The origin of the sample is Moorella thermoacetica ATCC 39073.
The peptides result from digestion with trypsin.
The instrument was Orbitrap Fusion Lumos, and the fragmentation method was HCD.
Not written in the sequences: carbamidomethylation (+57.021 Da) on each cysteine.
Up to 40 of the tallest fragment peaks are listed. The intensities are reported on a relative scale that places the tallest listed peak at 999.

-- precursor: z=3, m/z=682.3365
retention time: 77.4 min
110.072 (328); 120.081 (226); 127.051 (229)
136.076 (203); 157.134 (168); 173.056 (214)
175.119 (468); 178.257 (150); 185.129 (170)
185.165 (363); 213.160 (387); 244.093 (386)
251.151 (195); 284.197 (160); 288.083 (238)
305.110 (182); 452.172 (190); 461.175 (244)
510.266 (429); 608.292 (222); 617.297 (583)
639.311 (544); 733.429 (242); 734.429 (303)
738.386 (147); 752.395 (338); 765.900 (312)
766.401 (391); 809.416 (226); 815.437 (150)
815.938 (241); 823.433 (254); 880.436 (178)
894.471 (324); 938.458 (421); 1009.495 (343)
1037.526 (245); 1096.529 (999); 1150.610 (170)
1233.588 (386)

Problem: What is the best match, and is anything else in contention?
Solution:
* GDDQVALLHSDAALETFSR | 99%

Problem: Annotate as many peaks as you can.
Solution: y(1) 175.119, y(4) 510.266, y(5) 639.311, y(6) 752.395, y(7) 823.433, y(8) 894.471, y(9) 1009.495, y(10) 1096.529, y(11) 1233.588, y(11)(2+) 617.297, y(14)(2+) 765.900, y(15)(2+) 815.437, b(2) 173.056, b(3) 288.083, y(11)-H2O(2+) 608.292, int. AL-CO 157.134, int. AL 185.129, int. DQ 244.093, int. LH 251.151, int. VAL 284.197, imm. H 110.072, imm. F 120.081, y(14)(2+) isotope 766.401, y(15)(2+) isotope 815.938
Likely co-fragmented peptide: VLLVEAGYTLER (2+), giving b(2) 213.160, y(7) 809.416, y(8) 938.458, y(9) 1037.526, y(10) 1150.610